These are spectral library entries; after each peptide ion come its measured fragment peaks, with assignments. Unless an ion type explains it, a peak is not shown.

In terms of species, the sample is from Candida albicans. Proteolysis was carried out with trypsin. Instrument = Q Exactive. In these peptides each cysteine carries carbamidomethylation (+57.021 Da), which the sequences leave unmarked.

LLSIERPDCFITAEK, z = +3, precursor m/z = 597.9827
129.102 643 y1-H2O
130.086 220 y1-NH3
147.113 302 y1
199.180 999 a2
227.175 333 b2
258.145 257 y2-H2O
276.153 153 y2
302.135 117 TAE internal
347.192 233 y3
448.239 388 y4
486.268 102 SIER internal
868.428 128 y7
1080.501 161 y9
1219.576 316 y10-NH3
1236.611 126 y10
1365.646 308 y11
1478.732 324 y12
1547.761 356 y13-H2O
1660.823 215 y14-H2O
1678.842 591 y14
How sure: confident

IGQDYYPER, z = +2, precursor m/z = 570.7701
84.045 83 Imm-E-H2O
86.097 999 Imm-L/I
101.072 87 Imm-Q
136.076 189 Imm-Y
175.119 65 y1
301.114 17 GQD internal
384.189 27 y3-NH3
401.216 97 y3
561.774 18 precursor-H2O^2
564.276 52 y4
727.334 79 y5
842.362 57 y6
952.411 36 y7-H2O
1027.446 55 y8
How sure: confident